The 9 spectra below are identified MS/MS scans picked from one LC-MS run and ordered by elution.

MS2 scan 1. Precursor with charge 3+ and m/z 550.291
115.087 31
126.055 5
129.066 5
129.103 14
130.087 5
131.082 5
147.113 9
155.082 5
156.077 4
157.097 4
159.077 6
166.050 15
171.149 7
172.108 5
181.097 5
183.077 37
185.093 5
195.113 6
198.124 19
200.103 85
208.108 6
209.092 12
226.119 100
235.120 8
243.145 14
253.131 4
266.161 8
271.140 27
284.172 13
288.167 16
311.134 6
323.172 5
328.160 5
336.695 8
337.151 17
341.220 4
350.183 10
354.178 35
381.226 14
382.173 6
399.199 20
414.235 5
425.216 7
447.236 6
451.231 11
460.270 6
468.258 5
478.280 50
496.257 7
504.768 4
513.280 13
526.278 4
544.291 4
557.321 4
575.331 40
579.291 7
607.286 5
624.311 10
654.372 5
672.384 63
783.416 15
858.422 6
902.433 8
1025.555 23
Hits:
1. AQAQPQPQQPPPPHK 99%
Fragment annotation:
ion	m/z
y1	147.113
y2	284.172
y3	381.226
y4	478.280
y5	575.331
y5²⁺	288.167
y6	672.384
y6²⁺	336.695
y9	1025.555
y9²⁺	513.280
b2	200.103
b3	271.140
b4	399.199
b5	496.257
b6	624.311
y1-H2O	129.103
y1-NH3	130.087
y2-H2O	266.161
y4-H2O	460.270
y7-NH3	783.416
y9-NH3²⁺	504.768
b2-NH3	183.077
b3-H2O	253.131
b4-NH3	382.173
b6-NH3	607.286
a2	172.108
a3	243.145
a5	468.258
prec-H2O³⁺	544.291
internal PP	195.113
internal QP-CO	198.124
internal QP	226.119
internal PH	235.120
internal PQP	323.172
internal QAQ	328.160
internal QPQ	354.178
internal QAQP	425.216
internal QPQP	451.231
internal PPPPH	526.278
internal PQPQQ	579.291

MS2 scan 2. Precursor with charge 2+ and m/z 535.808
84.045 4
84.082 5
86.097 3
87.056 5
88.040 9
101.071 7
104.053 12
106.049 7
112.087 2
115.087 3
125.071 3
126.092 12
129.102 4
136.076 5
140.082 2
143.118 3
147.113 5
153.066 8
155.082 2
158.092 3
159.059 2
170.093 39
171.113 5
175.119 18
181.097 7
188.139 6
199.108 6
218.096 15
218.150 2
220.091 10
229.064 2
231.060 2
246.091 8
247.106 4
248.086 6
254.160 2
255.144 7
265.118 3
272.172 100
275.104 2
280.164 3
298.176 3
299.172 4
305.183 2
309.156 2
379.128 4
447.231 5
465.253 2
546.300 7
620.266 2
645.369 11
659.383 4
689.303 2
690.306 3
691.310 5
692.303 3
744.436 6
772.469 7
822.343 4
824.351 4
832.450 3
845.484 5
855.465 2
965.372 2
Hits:
1. GAPTVVVSQGR 90%
Fragment annotation:
ion	m/z
y1	175.119
y4	447.231
y5	546.300
y6	645.369
y7	744.436
y8	845.484
y1-NH3	158.092
b4-H2O	309.156
a2	101.071
imm(Q-NH3)	84.045
imm(R-NH3)	112.087

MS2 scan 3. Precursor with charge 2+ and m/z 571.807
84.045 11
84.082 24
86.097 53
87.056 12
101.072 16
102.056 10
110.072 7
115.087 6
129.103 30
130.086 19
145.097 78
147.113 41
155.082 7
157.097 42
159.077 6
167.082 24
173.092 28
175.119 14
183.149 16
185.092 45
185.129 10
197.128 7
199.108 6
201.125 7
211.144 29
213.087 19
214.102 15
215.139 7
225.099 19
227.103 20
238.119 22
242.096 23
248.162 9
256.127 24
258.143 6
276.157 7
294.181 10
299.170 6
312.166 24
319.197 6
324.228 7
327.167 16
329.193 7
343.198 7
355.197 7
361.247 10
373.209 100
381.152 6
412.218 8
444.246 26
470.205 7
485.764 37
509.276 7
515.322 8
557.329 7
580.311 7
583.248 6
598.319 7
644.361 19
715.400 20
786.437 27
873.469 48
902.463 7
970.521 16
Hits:
1. TAPSAASLAPEK 99%
Fragment annotation:
ion	m/z
y1	147.113
y2	276.157
y3	373.209
y4	444.246
y5	557.329
y6	644.361
y7	715.400
y8	786.437
y9	873.469
y10	970.521
y10²⁺	485.764
b2	173.092
y1-H2O	129.103
y1-NH3	130.086
y2-H2O	258.143
y3-H2O	355.197
b2-H2O	155.082
a2	145.097
internal PS-CO	157.097
internal SA	159.077
internal PS-H2O	167.082
internal PS	185.092
internal LA	185.129
internal PE-CO	199.108
internal SL	201.125
internal PE	227.103
internal APS-H2O	238.119
internal APS	256.127
internal APSA	327.167
internal AASL	343.198
imm(E-H2O)	84.045
imm(K-NH3)	84.082
imm(L/I)	86.097
imm(E)	102.056

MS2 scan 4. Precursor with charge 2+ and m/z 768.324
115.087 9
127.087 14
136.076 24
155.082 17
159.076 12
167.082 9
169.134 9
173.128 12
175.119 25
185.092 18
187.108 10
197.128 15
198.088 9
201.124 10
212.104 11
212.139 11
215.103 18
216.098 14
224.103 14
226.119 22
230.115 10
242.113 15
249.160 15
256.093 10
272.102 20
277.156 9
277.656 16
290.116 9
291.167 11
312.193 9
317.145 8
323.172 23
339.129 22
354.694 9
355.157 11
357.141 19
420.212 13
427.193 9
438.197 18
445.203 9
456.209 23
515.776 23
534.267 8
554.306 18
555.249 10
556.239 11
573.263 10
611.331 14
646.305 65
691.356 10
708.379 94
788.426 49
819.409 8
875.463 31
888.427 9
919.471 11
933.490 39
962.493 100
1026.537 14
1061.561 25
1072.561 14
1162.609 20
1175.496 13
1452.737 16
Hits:
1. ASMADGDLEPEEGSK 90%
Fragment annotation:
ion	m/z
y3	291.167
y4	420.212
y6	646.305
y8	888.427
y11	1175.496
b2	159.076
b3	290.116
b3-H2O	272.102

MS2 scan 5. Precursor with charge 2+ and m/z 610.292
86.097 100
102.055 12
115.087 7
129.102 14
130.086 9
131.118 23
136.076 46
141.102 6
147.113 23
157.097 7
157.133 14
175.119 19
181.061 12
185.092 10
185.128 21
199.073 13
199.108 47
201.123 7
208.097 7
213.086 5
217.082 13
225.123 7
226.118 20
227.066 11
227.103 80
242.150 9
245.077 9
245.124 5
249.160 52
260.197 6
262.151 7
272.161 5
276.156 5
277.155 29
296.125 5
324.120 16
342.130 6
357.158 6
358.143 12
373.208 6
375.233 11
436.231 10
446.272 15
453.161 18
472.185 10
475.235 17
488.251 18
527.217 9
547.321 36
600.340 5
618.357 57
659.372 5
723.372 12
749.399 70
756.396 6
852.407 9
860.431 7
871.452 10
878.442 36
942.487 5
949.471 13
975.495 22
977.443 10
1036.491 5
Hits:
1. EDPEMATALSR 99%
Fragment annotation:
ion	m/z
y1	175.119
y2	262.151
y3	375.233
y4	446.272
y5	547.321
y6	618.357
y7	749.399
y8	878.442
y9	975.495
y9²⁺	488.251
b2	245.077
b3	342.130
y2-NH3	245.124
y8-H2O	860.431
b2-H2O	227.066
b3-H2O	324.120
b4-H2O	453.161
a1	102.055
a2	217.082
internal DP-CO	185.092
internal PE-CO	199.108
internal LS	201.123
internal DP	213.086
internal PE	227.103
internal PEM	358.143
internal TALS	373.208
imm(L/I)	86.097
Apparently also in the isolation window: IASPEGQDYLK, charge 2, m/z 610.82; its peaks: y1 147.113, b2 185.128, y2 260.197, b3 272.161, y6 723.372, y7 852.407, y9 1036.491

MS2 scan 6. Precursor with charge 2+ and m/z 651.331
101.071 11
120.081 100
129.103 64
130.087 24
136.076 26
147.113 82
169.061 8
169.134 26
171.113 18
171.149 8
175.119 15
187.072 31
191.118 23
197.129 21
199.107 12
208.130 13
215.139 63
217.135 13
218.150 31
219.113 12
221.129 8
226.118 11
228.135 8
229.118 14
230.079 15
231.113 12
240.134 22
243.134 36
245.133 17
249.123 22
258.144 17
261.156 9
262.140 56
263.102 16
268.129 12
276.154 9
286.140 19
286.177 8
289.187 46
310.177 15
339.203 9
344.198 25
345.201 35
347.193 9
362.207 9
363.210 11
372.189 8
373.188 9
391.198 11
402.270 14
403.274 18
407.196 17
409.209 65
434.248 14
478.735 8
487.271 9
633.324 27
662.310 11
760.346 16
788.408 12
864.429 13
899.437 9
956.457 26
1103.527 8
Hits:
1. TPFPVAC[+57.0215]EAPGR 90%
Fragment annotation:
ion	m/z
y1	175.119
y7	760.346
y9	956.457
y9²⁺	478.735
y10	1103.527
b2	199.107
a2	171.113
imm(F)	120.081

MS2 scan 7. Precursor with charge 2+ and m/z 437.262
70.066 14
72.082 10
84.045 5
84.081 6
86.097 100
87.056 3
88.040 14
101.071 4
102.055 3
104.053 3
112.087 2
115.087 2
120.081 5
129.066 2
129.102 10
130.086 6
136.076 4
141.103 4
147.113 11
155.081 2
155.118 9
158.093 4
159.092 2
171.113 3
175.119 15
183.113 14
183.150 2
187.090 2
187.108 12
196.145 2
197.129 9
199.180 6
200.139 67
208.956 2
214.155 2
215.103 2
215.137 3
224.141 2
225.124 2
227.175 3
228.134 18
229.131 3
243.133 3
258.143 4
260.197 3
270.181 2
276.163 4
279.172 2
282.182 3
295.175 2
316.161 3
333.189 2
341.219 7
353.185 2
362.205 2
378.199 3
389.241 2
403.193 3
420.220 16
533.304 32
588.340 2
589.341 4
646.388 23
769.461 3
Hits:
1. NLILSSAR 99%
Fragment annotation:
ion	m/z
y1	175.119
y3	333.189
y4	420.220
y5	533.304
y6	646.388
b2	228.134
b3	341.219
y1-NH3	158.093
y2-NH3	229.131
y3-NH3	316.161
y4-NH3	403.193
a1	87.056
a2	200.139
internal LI-CO	199.180
internal LI	227.175
imm(L/I)	86.097
imm(R-NH3)	112.087

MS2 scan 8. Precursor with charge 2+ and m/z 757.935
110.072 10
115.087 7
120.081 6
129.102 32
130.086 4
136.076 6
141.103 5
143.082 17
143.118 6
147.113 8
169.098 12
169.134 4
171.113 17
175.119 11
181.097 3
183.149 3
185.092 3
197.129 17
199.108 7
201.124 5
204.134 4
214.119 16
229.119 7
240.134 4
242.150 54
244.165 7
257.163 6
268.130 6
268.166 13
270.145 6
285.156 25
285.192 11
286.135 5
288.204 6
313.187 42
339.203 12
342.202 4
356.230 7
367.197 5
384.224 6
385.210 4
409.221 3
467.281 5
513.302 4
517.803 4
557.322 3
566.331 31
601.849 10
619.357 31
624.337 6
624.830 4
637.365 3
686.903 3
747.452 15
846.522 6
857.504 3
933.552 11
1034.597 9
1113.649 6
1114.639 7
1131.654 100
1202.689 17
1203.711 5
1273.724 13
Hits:
1. AAVAAPTSVKPIFSR 99%
Fragment annotation:
ion	m/z
y1	175.119
y3	409.221
y5	619.357
y6	747.452
y7	846.522
y8	933.552
y8²⁺	467.281
y9	1034.597
y9²⁺	517.803
y10	1131.654
y10²⁺	566.331
y11	1202.689
y11²⁺	601.849
y12	1273.724
y12²⁺	637.365
y13²⁺	686.903
b2	143.082
b3	242.150
b4	313.187
b5	384.224
y10-H2O	1113.649
y10-H2O²⁺	557.322
a2	115.087
a4	285.192
a5	356.230
internal AP-CO	141.103
internal AV-CO	143.118
internal AP	169.098
internal AV	171.113
internal PT-H2O	181.097
internal PT	199.108
internal AAP	240.134
internal APT	270.145
internal VAAP	339.203
internal PTSV	385.210
internal PTSVK	513.302
imm(F)	120.081

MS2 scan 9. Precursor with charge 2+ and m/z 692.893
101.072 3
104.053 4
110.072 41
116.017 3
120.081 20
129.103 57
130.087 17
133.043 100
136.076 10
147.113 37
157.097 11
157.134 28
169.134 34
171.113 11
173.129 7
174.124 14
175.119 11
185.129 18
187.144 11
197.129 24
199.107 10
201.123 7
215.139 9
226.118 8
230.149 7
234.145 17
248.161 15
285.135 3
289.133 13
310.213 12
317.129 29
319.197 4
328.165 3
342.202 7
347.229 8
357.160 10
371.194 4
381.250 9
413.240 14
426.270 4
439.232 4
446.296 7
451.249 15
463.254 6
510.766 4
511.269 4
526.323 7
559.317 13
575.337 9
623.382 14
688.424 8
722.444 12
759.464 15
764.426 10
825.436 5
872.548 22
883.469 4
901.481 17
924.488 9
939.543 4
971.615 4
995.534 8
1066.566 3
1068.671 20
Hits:
1. ALEGLHGFVAAATK 98%
Fragment annotation:
ion	m/z
y1	147.113
y2	248.161
y3	319.197
y8	764.426
y9	901.481
y9²⁺	451.249
b2	185.129
b4	371.194
b8	825.436
b9	924.488
b10	995.534
b11	1066.566
y1-H2O	129.103
y1-NH3	130.087
y2-H2O	230.149
y9-H2O	883.469
a2	157.134
internal LEGL	413.240
imm(H)	110.072
imm(F)	120.081
Apparently also in the isolation window: VGC[+57.0215]PVLALEVLSK, charge 2, m/z 692.90; its peaks: b2 157.097, y2 234.145, b3 317.129, y3 347.229, y4 446.296, y5 575.337, y6 688.424, y7 759.464, y8 872.548, y9 971.615, y10 1068.671

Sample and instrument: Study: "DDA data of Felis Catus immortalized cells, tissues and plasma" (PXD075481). The sample material stems from Felis catus. Resource study building a PeptideAtlas of the domestic cat proteome from immortalized feline cell lines, several tissues and serum using DDA proteomics. Tissues come from a single healthy cat, acquired as technical replicate runs; the aim is identification coverage, not comparison between groups. The sample: material: brain tissue; health: healthy. Protease: trypsin. The fragmentation method was HCD, and the measurements were made on Q Exactive HF.